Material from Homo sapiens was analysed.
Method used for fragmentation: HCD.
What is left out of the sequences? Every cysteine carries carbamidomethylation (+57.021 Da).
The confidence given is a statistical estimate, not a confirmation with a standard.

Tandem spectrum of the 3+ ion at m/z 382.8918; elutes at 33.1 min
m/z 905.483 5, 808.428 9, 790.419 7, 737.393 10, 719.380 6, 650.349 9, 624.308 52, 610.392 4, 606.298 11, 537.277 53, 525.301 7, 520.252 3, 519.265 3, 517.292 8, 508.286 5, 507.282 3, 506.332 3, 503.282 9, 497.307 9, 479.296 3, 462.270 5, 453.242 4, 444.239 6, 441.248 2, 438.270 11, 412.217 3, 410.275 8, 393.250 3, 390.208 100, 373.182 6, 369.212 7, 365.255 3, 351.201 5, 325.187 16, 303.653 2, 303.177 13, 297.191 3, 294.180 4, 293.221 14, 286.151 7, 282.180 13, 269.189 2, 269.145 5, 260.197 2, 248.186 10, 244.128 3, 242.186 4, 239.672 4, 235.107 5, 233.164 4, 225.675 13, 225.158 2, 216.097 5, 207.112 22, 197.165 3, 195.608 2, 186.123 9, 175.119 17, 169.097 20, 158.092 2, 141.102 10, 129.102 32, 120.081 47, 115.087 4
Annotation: 175.119 is y1 +R; 303.177 is y2 +Q; 390.208 is y3 +S; 195.608 is y3(2+); 537.277 is y4 +F; 269.145 is y4(2+); 624.308 is y5 +S; 737.393 is y6 +L; 808.428 is y7 +A; 905.483 is y8 +P; 453.242 is y8(2+); 517.292 is y9(2+) +K; 242.186 is b2 +IK; 410.275 is b4 +PA; 610.392 is b6 +LS; 158.092 is y1-17; 286.151 is y2-17; 373.182 is y3-17; 519.265 is y4-18; 520.252 is y4-17; 606.298 is y5-18; 303.653 is y5-18(2+); 719.380 is y6-18; 790.419 is y7-18; 444.239 is y8-18(2+); 508.286 is y9-18(2+); 225.158 is b2-17; 393.250 is b4-17; 506.332 is b5-17; 141.102 is internal-PA-28; 169.097 is internal-PA; 207.112 is internal-SF-28; 216.097 is internal-SQ; 235.107 is internal-SF; 282.180 is internal-PAL; 297.191 is internal-KPA; 369.212 is internal-PALS; 120.081 is imm. F
Possible sequences:
  IKPALSFSQR (99%)
PTMs: none | Elemental formula: C52H87N15O14 | Precursor mass error: -1.8 ppm | Explained intensity: 73% | Bonds covered: 9 of 9 | Protein's organism: Homo sapiens